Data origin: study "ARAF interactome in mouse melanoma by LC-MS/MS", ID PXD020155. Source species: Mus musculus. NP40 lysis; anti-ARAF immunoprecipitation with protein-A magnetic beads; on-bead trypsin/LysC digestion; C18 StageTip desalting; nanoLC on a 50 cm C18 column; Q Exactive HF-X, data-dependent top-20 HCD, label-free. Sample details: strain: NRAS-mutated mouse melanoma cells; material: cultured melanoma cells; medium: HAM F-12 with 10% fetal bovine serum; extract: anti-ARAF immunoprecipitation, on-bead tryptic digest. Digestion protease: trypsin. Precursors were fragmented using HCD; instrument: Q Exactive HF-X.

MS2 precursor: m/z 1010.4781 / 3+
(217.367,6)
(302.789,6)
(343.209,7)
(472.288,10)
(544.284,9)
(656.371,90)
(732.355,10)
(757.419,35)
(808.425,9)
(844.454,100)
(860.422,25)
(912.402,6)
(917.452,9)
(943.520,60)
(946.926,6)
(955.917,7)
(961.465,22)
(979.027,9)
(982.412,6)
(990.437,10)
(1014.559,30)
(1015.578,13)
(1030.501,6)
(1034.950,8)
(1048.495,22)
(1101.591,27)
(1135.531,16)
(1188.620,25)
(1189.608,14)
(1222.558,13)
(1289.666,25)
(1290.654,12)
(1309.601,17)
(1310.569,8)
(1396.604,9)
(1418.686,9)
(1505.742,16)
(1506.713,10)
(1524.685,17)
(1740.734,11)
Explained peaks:
- b3, 343.209
- y4, 472.288
- b5, 544.284
- y6, 656.371
- b7, 732.355
- y7, 757.419
- y8, 844.454
- b8, 860.422
- b18-H2O^2, 912.402
- y9, 943.520
- b19-H2O^2, 955.917
- b9, 961.465
- y10, 1014.559
- b10-H2O, 1030.501
- b21-H2O^2, 1034.950
- b10, 1048.495
- y11, 1101.591
- b11, 1135.531
- y12, 1188.620
- b12, 1222.558
- y13, 1289.666
- b13, 1309.601
- b14, 1396.604
- y14, 1418.686
- y15, 1505.742
- b15, 1524.685
- b17, 1740.734
Leading candidate: RSVSNSTQTSSSSSQSETSSAVSTPSPVTR [near certain, 99%]
Mods: none | Molecular formula: C118H201N39O54 | Share of listed intensity explained: 84% | From protein: Rho GTPase-activating protein 7 (Dlc1, Q9R0Z9) | Protein positions: 297-326 | Species: Mus musculus | Order not fixed by the main ion series: R1-V3, S4-N5, S6-T7, P25-S26, P27-R30